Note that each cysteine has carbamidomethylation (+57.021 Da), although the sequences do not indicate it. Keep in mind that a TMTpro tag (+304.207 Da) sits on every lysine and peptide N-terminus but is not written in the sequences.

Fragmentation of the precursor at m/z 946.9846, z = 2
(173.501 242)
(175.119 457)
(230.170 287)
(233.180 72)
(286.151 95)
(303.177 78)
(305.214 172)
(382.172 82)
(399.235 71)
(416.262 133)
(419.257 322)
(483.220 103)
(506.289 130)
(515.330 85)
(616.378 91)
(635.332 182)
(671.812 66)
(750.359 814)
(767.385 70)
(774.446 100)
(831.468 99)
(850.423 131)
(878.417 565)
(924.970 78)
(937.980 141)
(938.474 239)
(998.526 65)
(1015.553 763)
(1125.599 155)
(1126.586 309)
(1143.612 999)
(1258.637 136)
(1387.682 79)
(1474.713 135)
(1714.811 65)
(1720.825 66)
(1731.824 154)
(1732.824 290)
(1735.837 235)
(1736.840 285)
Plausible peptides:
* NSEDQPSGGTTVLQR, high
Modifications: only the fixed ones
Elemental formula: C71[13C]7H130N22[15N]2O30
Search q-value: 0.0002
Observed mass: 1891.955 Da
Labelled peaks:
(173.501 242) ?
(175.119 457) y_1
(230.170 287) ?
(233.180 72) ?
(286.151 95) y_2-NH3
(303.177 78) y_2
(305.214 172) intact tag
(382.172 82) ?
(399.235 71) y_3-NH3
(416.262 133) y_3
(419.257 322) b_1
(483.220 103) ?
(506.289 130) b_2
(515.330 85) y_4
(616.378 91) y_5
(635.332 182) b_3
(671.812 66) ?
(750.359 814) b_4
(767.385 70) ?
(774.446 100) y_7
(831.468 99) y_8
(850.423 131) a_5
(878.417 565) b_5
(924.970 78) ?
(937.980 141) precursor-H2O^2
(938.474 239) precursor-NH3^2
(998.526 65) y_10-NH3
(1015.553 763) y_10
(1125.599 155) y_11-H2O
(1126.586 309) y_11-NH3
(1143.612 999) y_11
(1258.637 136) y_12
(1387.682 79) y_13
(1474.713 135) y_14
(1714.811 65) ?
(1720.825 66) ?
(1731.824 154) ?
(1732.824 290) ?
(1735.837 235) ?
(1736.840 285) ?

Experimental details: Organism(s): Rattus norvegicus. Sample details: material: whole brain. Peptides were produced with trypsin as the protease. Fragmentation was carried out by HCD, with Orbitrap Fusion as the instrument.